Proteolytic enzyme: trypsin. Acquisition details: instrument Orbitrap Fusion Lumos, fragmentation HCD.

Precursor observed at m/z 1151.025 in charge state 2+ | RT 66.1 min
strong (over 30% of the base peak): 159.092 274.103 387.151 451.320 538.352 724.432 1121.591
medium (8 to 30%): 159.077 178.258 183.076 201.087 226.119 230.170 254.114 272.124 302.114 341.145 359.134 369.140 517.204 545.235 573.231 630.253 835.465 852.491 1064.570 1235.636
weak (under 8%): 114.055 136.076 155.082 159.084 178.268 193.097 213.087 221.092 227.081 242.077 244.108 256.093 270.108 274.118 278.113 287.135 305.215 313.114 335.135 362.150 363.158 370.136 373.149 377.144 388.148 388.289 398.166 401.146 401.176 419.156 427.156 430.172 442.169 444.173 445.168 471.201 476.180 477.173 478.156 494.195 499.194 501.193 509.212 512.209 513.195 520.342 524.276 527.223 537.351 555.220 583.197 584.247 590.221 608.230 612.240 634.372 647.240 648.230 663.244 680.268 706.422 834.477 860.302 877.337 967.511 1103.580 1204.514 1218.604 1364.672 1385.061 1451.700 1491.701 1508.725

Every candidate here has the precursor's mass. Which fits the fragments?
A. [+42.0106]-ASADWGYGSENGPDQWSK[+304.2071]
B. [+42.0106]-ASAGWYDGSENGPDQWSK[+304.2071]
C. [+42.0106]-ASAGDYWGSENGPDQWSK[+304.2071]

The answer is A.

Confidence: firm
Assignments:
| m/z | ion |
|---|---|
| 538.352 | y(2) |
| 274.103 | internal SAD |
| 724.432 | y(3) |
| 159.092 | W immonium |
| 451.320 | y(1) |
| 387.151 | b(4) |
| 1121.591 | y(7) |
| 254.114 | b(3)-18 |
| 630.253 | b(6) |
| 1064.570 | y(6) |
| 852.491 | y(4) |
| 369.140 | b(4)-18 |
| 201.087 | b(2) |
| 835.465 | y(4)-17 |
| 573.231 | b(5) |
| 272.124 | b(3) |
| 1235.636 | y(8) |
| 183.076 | b(2)-18 |
| 517.204 | internal DQWS |
| 302.114 | internal DW |
| 359.134 | internal DWG |
| 545.235 | a(5) |
| 341.145 | internal PDQ |
| 159.077 | internal SA |
| 305.215 | whole tag |
| 136.076 | Y immonium |
| 834.477 | y(4)-18 |
| 967.511 | y(5) |
| 1508.725 | y(11) |
| 256.093 | internal SAD-18 |
| 1218.604 | y(8)-17 |
| 612.240 | b(6)-18 |
| 388.148 | internal GSEN |
| 244.108 | internal WG |
| 706.422 | y(3)-18 |
| 274.118 | internal WS |
| 527.223 | internal PDQW |
| 270.108 | internal GPD |
| 221.092 | internal GY |
| 1491.701 | y(11)-17 |
| 1364.672 | y(9) |
| 373.149 | internal ADW |
| 1451.700 | y(10) |
| 193.097 | internal GY-28 |
| 520.342 | y(2)-18 |
| 430.172 | internal DQW |
| 278.113 | internal GYG |
| 1103.580 | y(7)-18 |
| 398.166 | internal ENGP |
| 213.087 | internal PD |
| 555.220 | b(5)-18 |
| 114.055 | b(1) |
| 155.082 | internal GP |